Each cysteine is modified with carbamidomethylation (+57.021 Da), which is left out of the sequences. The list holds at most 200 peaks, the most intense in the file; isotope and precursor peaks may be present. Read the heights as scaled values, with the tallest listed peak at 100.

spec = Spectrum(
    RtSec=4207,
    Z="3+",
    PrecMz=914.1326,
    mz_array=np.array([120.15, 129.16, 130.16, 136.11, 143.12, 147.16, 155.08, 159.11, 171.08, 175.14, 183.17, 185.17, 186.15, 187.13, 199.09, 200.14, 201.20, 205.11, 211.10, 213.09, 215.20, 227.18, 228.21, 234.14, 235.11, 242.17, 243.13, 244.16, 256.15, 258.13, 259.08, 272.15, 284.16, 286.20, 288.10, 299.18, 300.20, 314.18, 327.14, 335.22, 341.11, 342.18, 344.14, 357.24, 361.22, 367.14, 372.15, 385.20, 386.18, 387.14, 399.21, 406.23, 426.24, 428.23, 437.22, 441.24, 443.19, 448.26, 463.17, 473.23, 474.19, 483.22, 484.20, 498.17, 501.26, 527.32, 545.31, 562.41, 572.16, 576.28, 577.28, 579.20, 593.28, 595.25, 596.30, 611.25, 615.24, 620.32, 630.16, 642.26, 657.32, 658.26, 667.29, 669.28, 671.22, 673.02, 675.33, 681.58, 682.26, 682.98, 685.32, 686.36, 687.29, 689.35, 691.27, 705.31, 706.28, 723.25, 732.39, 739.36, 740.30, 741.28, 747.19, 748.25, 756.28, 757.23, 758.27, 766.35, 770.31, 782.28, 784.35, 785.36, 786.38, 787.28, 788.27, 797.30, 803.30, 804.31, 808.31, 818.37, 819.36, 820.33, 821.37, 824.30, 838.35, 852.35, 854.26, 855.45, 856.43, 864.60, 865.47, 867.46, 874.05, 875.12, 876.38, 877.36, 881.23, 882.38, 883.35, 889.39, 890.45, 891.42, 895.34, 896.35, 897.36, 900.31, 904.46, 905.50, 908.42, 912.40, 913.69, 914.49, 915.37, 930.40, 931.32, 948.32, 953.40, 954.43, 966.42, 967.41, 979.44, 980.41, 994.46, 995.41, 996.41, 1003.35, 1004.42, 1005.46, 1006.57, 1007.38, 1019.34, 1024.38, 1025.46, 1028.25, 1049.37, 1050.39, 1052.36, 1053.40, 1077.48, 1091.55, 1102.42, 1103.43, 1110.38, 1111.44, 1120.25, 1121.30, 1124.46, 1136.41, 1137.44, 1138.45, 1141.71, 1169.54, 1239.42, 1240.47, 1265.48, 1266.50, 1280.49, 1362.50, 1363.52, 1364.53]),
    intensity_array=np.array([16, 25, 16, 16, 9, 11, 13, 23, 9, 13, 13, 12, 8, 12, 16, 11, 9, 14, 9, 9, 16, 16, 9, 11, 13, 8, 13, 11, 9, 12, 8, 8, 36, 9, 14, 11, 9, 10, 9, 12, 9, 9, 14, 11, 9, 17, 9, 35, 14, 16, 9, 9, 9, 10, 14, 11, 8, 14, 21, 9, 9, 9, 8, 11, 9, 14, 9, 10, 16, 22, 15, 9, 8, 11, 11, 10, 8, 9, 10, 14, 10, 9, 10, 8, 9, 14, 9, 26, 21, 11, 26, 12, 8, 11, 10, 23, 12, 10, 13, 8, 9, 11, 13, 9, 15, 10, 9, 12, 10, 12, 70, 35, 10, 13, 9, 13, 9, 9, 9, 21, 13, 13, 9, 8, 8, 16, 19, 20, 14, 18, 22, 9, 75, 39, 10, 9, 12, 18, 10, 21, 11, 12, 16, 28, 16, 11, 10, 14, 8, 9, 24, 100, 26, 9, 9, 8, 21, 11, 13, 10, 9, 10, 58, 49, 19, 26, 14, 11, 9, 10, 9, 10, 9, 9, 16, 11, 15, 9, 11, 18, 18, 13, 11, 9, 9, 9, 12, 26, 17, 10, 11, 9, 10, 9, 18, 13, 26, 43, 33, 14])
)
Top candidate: AADKGELVPLPGETPESCALELGATSK [confident, 99%]
PTMs: only the fixed ones | Formula: C117H194N30O43S | Monoisotopic mass: 2739.3637 Da | Cleavages seen: 21 of 26 | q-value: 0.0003 | Organism: Exaiptasia diaphana
Peaks accounted for:
- y(2), 234.14
- y(3), 335.22
- y(4), 406.23
- y(5), 463.17
- y(6), 576.28
- y(7), 705.31
- y(8), 818.37
- y(9), 889.39
- y(10), 1049.37
- y(11), 1136.41
- y(12), 1265.48
- y(13), 1362.50
- y(13)^2+, 681.58
- y(14)^2+, 732.39
- y(17)^2+, 874.05
- y(18)^2+, 930.40
- b(3), 258.13
- b(5), 443.19
- b(6), 572.16
- b(7), 685.32
- b(8), 784.35
- b(10), 994.46
- b(11), 1091.55
- b(7)-H2O, 667.29
- b(8)-H2O, 766.35
- b(7) M+1, 686.36
- y(7) M+1, 706.28
- b(8) M+1, 785.36
- y(8) M+1, 819.36
- y(9) M+1, 890.45
- y(10) M+1, 1050.39
- y(11) M+1, 1137.44
- y(12) M+1, 1266.50
- y(13) M+1, 1363.52

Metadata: The sample was sourced from Exaiptasia diaphana. Experimental condition: material: host tissue fraction (symbionts removed). Digestion of the proteins employed trypsin. Note that the data were acquired on Orbitrap Fusion Lumos with HCD fragmentation. Fragment masses are of low resolution, good to about 0.5 m/z.